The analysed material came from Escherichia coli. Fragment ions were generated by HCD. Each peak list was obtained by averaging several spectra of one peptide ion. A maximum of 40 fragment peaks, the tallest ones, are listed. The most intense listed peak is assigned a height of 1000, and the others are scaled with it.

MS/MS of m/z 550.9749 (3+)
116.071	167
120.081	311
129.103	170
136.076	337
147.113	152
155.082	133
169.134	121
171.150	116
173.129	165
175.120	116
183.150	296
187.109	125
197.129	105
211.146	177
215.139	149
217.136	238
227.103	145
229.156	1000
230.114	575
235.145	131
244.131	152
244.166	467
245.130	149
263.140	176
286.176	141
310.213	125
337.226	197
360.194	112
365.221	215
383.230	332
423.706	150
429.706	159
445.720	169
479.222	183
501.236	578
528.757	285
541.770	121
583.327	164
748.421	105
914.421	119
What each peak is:
mz,ion
120.081,imm. F
129.103,y1-18
136.076,imm. Y
147.113,y1
244.166,y2
748.421,y6
Shortlist:
  QFNTSIIVYLIDPK (60%)